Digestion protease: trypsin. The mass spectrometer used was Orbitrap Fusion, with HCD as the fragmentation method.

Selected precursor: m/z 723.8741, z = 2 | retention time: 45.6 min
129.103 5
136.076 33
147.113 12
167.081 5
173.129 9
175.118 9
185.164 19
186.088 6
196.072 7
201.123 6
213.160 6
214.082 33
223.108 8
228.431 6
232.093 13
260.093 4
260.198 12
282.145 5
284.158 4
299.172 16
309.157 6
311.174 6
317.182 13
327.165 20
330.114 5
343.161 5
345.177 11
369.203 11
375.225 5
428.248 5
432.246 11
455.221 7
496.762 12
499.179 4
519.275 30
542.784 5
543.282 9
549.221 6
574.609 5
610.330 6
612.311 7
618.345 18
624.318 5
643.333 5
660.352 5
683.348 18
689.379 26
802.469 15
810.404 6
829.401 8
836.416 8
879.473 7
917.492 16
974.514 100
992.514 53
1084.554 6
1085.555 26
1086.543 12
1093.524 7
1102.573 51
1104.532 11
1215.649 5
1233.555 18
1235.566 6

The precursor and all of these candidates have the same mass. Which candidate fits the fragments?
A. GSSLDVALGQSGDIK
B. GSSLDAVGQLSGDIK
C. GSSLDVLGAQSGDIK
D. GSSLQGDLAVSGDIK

It is D, GSSLQGDLAVSGDIK. Matched b and y fragment ions: 9 for A, 9 for B, 9 for C and 15 for D.

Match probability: 0.99
Peak annotations: [(974.514, "y10+"), (1102.573, "y11+"), (214.082, "b3-H2O+"), (519.275, "y5+"), (1085.555, "y11-NH3+"), (689.379, "y7+"), (327.165, "b4-H2O+"), (618.345, "y6+"), (299.172, "internal LQG"), (917.492, "y9+"), (802.469, "y8+"), (317.182, "a4+"), (232.093, "b3+"), (260.198, "y2+"), (147.113, "y1+"), (345.177, "b4+"), (432.246, "y4+"), (173.129, "internal SL-CO"), (543.282, "y11-NH3++"), (829.401, "b9+"), (455.221, "b5-H2O+"), (201.123, "internal SL"), (186.088, "internal QG"), (1084.554, "y11-H2O+"), (129.103, "y1-H2O+"), (542.784, "y11-H2O++"), (1215.649, "y12+"), (375.225, "y3+"), (643.333, "y13-NH3++")]